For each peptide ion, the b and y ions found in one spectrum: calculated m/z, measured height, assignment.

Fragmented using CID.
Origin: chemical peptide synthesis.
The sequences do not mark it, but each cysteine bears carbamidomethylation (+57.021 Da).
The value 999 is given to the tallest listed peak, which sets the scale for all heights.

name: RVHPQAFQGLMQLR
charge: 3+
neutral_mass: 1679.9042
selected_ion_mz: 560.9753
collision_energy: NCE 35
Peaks
175.119|115 = y1
197.121|43 = b3^2
208.634|14 = y3^2
245.648|47 = b4^2
256.177|93 = b2
274.155|37 = y4^2
288.203|79 = y2
309.677|214 = b5^2
330.697|54 = y5^2
345.196|351 = b6^2
359.207|122 = y6^2
393.236|757 = b3
416.262|201 = y3
418.730|171 = b7^2
423.237|88 = y7^2
482.759|569 = b8^2
490.288|207 = b4
496.771|205 = y8^2
511.270|375 = b9^2
532.289|623 = y9^2
547.302|355 = y4
567.812|52 = b10^2
596.319|58 = y10^2
618.347|139 = b5
633.332|154 = b11^2
644.845|999 = y11^2
660.386|201 = y5
689.384|190 = b6
697.362|530 = b12^2
713.375|144 = y12^2
717.408|688 = y6
753.904|144 = b13^2
762.909|72 = y13^2
836.453|120 = b7
845.466|271 = y7
964.511|6 = b8
992.535|181 = y8
1021.533|8 = b9
1063.572|83 = y9
1134.617|4 = b10
1191.630|10 = y10
1288.683|8 = y11

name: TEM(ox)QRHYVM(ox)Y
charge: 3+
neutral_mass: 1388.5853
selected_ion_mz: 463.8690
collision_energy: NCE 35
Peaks
182.081|79 = y1
231.098|6 = b2
329.117|16 = y2
364.657|17 = y5^2
378.133|2 = b3
400.179|5 = b6^2
428.185|25 = y3
442.708|397 = y6^2
481.711|14 = b7^2
506.737|2 = y7^2
531.245|98 = b8^2
580.255|37 = y8^2
591.248|2 = y4
604.763|999 = b9^2
644.776|8 = y9^2
662.293|1 = b5
728.307|4 = y5
799.352|1 = b6
962.415|1 = b7

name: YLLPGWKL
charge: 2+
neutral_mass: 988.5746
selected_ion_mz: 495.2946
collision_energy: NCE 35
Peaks
252.152|1 = y4^2
260.197|42 = y2
277.155|606 = b2
300.679|17 = y5^2
357.221|88 = y6^2
390.239|404 = b3
429.747|173 = b7^2
446.276|20 = y3
503.298|15 = y4
544.313|4 = b5
600.350|999 = y5
713.434|490 = y6
730.392|80 = b6
826.519|12 = y7
858.487|59 = b7

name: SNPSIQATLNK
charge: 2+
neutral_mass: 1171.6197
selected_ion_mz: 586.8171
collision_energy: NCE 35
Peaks
202.082|204 = b2
261.156|65 = y2
273.666|1 = y5^2
299.135|14 = b3
337.695|1 = y6^2
374.240|82 = y3
386.167|30 = b4
394.237|4 = y7^2
437.753|2 = y8^2
475.287|180 = y4
486.280|26 = y9^2
499.251|60 = b5
543.301|38 = y10^2
546.325|177 = y5
627.310|77 = b6
674.383|431 = y6
698.347|109 = b7
787.467|127 = y7
799.394|59 = b8
874.499|104 = y8
912.479|56 = b9
971.552|999 = y9
1026.521|50 = b10
1085.595|1 = y10

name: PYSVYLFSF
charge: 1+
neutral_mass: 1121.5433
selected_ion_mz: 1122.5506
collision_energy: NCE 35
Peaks
348.155|34 = b3
400.187|43 = y3
447.224|53 = b4
513.271|26 = y4
610.287|167 = b5
676.334|110 = y5
723.371|380 = b6
775.403|203 = y6
862.435|27 = y7
870.440|355 = b7
957.472|999 = b8
1025.498|7 = y8

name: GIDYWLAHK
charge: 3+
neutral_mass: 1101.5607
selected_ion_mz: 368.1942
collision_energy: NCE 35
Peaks
147.113|23 = y1
171.113|999 = b2
178.108|8 = y3^2
234.650|27 = y4^2
284.172|152 = y2
286.140|74 = b3
327.690|43 = y5^2
355.209|120 = y3
409.221|597 = y6^2
449.203|15 = b4
478.735|41 = b8^2
523.277|61 = y8^2
635.282|18 = b5
654.372|104 = y5
748.366|3 = b6

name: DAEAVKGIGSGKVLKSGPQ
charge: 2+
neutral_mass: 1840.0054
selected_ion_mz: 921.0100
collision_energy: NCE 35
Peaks
301.151|36 = y3
316.114|74 = b3
387.151|270 = b4
388.183|122 = y4
421.224|3 = b9^2
457.277|3 = y9^2
486.219|201 = b5
493.251|2 = b11^2
516.278|230 = y5
529.304|5 = y11^2
557.299|15 = b12^2
606.833|18 = b13^2
614.314|62 = b6
614.356|62 = y13^2
629.362|241 = y6
663.375|28 = b14^2
671.336|170 = b7
678.404|279 = y14^2
727.422|238 = b15^2
727.938|238 = y15^2
728.430|200 = y7
763.457|301 = y16^2
770.938|122 = b16^2
784.420|258 = b8
799.449|172 = b17^2
827.978|97 = y17^2
841.441|59 = b9
847.975|154 = b18^2
856.525|126 = y8
863.497|620 = y18^2
913.547|120 = y9
928.473|20 = b10
985.495|32 = b11
1000.579|156 = y10
1057.600|778 = y11
1113.590|141 = b12
1170.684|166 = y12
1212.658|138 = b13
1227.706|999 = y13
1325.742|329 = b14
1355.801|313 = y14
1453.837|292 = b15
1454.869|152 = y15
1525.906|11 = y16
1540.869|43 = b16
1597.891|135 = b17
1654.949|1 = y17
1694.944|1 = b18

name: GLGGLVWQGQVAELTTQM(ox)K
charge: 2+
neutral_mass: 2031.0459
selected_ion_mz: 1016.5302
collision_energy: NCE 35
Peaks
285.156|4 = b4
294.148|22 = y2
398.240|79 = b5
422.207|32 = y3
497.308|188 = b6
523.254|164 = y4
611.311|4 = y11^2
624.302|310 = y5
675.340|11 = y12^2
683.388|148 = b7
737.386|284 = y6
768.380|129 = y13^2
811.446|206 = b8
817.914|45 = y14^2
866.429|310 = y7
868.468|71 = b9
874.456|43 = y15^2
902.967|32 = y16^2
931.477|122 = y17^2
937.466|589 = y8
988.019|4 = y18^2
996.526|102 = b10
1036.534|246 = y9
1095.595|223 = b11
1164.593|124 = y10
1166.632|150 = b12
1221.614|999 = y11
1295.674|180 = b13
1349.673|492 = y12
1408.758|208 = b14
1509.806|103 = b15
1535.752|923 = y13
1610.854|37 = b16
1634.821|159 = y14
1738.912|40 = b17
1747.905|4 = y15
1804.926|1 = y16
1861.948|1 = y17
1885.948|15 = b18

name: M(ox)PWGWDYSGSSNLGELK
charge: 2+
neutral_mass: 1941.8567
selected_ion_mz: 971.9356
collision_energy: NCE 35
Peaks
389.239|25 = y3
424.230|45 = y8^2
431.175|98 = b3
446.261|174 = y4
488.196|69 = b4
496.256|5 = y10^2
559.345|95 = y5
635.302|11 = y12^2
673.388|116 = y6
674.276|149 = b5
728.341|36 = y13^2
756.852|18 = y14^2
760.420|216 = y7
789.302|221 = b6
847.452|141 = y8
849.892|875 = y15^2
898.418|285 = y16^2
904.473|697 = y9
952.366|126 = b7
991.505|771 = y10
1039.398|98 = b8
1096.419|31 = b9
1154.569|721 = y11
1183.451|52 = b10
1269.596|906 = y12
1270.483|64 = b11
1384.526|44 = b12
1455.675|338 = y13
1497.610|99 = b13
1512.697|999 = y14
1554.632|21 = b14
1683.674|127 = b15
1698.776|138 = y15
1795.829|30 = y16
1796.758|55 = b16

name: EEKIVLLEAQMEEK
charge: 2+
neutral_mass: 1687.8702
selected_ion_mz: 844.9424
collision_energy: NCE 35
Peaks
259.092|14 = b2
276.155|68 = y2
387.187|81 = b3
405.198|50 = y3
413.258|8 = b7^2
489.234|2 = y8^2
500.271|211 = b4
513.297|17 = b9^2
536.238|171 = y4
577.327|15 = b10^2
595.310|43 = y10^2
599.340|194 = b5
664.297|169 = y5
707.368|26 = b12^2
712.424|148 = b6
715.900|449 = y12^2
735.334|424 = y6
771.890|115 = b13^2
780.421|402 = y13^2
825.508|161 = b7
864.377|683 = y7
954.551|121 = b8
977.461|720 = y8
1025.588|101 = b9
1090.545|999 = y9
1153.646|94 = b10
1189.613|943 = y10
1284.687|69 = b11
1302.697|328 = y11
1413.729|112 = b12
1430.792|15 = y12
1542.772|113 = b13
1559.835|6 = y13

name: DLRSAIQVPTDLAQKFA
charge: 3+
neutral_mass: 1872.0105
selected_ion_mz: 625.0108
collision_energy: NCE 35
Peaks
183.113|3 = y3^2
193.113|1 = b3^2
229.118|9 = b2
237.123|46 = y2
247.142|1 = y4^2
272.148|4 = b5^2
328.690|13 = b6^2
339.203|7 = y6^2
365.218|66 = y3
385.219|14 = b3
392.719|69 = b7^2
442.253|328 = b8^2
447.240|6 = y8^2
472.251|7 = b4
490.780|24 = b9^2
493.277|52 = y4
495.766|426 = y9^2
541.304|35 = b10^2
543.289|22 = b5
545.301|78 = y10^2
564.314|86 = y5
598.817|70 = b11^2
609.330|41 = y11^2
655.359|137 = b12^2
656.373|52 = b6
665.872|9 = y12^2
677.398|31 = y6
690.878|129 = b13^2
701.390|12 = y13^2
754.907|270 = b14^2
784.431|119 = b7
792.425|27 = y7
818.954|999 = b15^2
822.957|30 = y15^2
879.499|7 = y16^2
883.500|331 = b8
892.489|151 = b16^2
893.473|49 = y8
980.552|2 = b9
990.525|168 = y9
1081.600|3 = b10
1089.594|13 = y10
1196.627|5 = b11
1217.652|1 = y11
1309.711|2 = b12
1380.748|4 = b13
1401.774|1 = y13
1508.807|3 = b14

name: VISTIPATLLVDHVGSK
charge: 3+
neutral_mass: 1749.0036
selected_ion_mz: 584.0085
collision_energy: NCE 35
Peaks
195.621|3 = y4^2
213.160|999 = b2
234.145|5 = y2
264.150|14 = y5^2
291.166|25 = y3
300.192|111 = b3
321.664|5 = y6^2
371.198|29 = y7^2
390.235|31 = y4
401.239|55 = b4
427.740|47 = y8^2
484.282|42 = y9^2
514.324|168 = b5
527.294|66 = y5
534.806|41 = y10^2
570.325|41 = y11^2
611.376|11 = b6
642.321|87 = y6
675.393|189 = y13^2
680.895|25 = b13^2
682.413|6 = b7
725.917|317 = y14^2
730.430|12 = b14^2
741.389|139 = y7
769.433|215 = y15^2
783.461|769 = b8
802.456|17 = b16^2
825.975|573 = y16^2
854.473|73 = y8
896.545|13 = b9
967.557|16 = y9
1009.629|2 = b10
1068.605|9 = y10
1108.698|3 = b11
1139.642|3 = y11
1223.725|1 = b12
1236.695|29 = y12
1360.783|1 = b13

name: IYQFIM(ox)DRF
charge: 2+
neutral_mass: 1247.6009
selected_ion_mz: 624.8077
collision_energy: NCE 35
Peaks
277.155|264 = b2
322.187|73 = y2
349.171|27 = y5^2
405.213|404 = b3
422.705|8 = y6^2
437.214|218 = y3
486.734|636 = y7^2
542.268|788 = b8^2
552.282|212 = b4
568.266|290 = y8^2
584.250|511 = y4
665.366|183 = b5
697.334|418 = y5
812.401|94 = b6
844.402|999 = y6
927.428|47 = b7
972.461|687 = y7
1083.529|65 = b8
1135.524|38 = y8

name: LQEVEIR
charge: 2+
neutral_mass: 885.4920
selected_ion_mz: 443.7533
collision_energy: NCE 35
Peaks
175.119|13 = y1
242.150|430 = b2
288.203|47 = y2
323.182|1 = y5^2
371.193|121 = b3
387.211|86 = y6^2
417.246|93 = y3
470.261|34 = b4
516.314|186 = y4
599.304|17 = b5
645.357|999 = y5
712.388|8 = b6
773.415|19 = y6